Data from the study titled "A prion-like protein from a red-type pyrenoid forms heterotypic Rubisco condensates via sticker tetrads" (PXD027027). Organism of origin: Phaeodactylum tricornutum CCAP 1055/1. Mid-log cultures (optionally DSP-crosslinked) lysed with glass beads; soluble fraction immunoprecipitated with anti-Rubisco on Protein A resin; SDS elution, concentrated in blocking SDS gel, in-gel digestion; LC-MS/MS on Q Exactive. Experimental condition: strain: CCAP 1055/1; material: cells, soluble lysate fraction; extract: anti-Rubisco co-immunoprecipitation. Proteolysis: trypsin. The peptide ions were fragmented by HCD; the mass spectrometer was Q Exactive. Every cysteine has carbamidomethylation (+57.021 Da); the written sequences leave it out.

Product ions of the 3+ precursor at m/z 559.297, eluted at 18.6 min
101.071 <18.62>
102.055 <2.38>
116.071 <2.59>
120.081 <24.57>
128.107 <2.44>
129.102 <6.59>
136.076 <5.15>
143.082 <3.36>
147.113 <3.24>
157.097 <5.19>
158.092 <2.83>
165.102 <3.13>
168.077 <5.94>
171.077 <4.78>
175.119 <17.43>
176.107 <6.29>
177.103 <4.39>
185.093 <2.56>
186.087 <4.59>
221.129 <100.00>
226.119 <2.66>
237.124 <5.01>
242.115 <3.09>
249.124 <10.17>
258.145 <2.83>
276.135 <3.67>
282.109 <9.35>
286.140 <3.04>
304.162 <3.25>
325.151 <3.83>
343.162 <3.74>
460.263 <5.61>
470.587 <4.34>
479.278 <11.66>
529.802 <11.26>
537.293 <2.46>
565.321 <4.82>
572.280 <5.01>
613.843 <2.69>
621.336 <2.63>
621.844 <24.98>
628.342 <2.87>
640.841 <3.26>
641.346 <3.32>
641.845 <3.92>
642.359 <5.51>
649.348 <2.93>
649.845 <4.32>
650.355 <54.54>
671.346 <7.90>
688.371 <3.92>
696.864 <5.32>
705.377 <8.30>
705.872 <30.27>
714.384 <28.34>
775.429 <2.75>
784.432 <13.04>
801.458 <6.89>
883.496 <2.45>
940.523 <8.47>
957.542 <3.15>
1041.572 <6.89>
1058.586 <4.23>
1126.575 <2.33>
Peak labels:
175.119,y1 +R
304.162,y2 +E
460.263,y3 +R
688.371,y5 +VE
801.458,y6 +I
957.542,y8 +GV
479.278,y8(2+)
1058.586,y9 +T
529.802,y9(2+)
565.321,y10(2+) +A
621.844,y11(2+) +P(+15.99)
650.355,y12(2+) +G
714.384,y13(2+) +Q
249.124,b2 +TF
158.092,y1-NH3
572.280,y4-NH3
671.346,y5-NH3
784.432,y6-NH3
883.496,y7-NH3
940.523,y8-NH3
1041.572,y9-NH3
641.346,y12-H2O(2+)
641.845,y12-NH3(2+)
705.377,y13-H2O(2+)
705.872,y13-NH3(2+)
221.129,a2
129.102,GV-CO internal
143.082,GP(+15.99)-CO internal
157.097,GV internal
171.077,GP(+15.99) internal
185.093,P(+15.99)A internal
186.087,QG internal
242.115,GP(+15.99)A internal
258.145,TGV internal
276.135,FQ internal
286.140,P(+15.99)AT internal
343.162,GP(+15.99)AT internal
101.071,Q immonium
102.055,E immonium
120.081,F immonium
Proposed peptide: TFQGP(+15.99)ATGVIVERER
Confidence in the match: medium, 75%
Not ruled out: none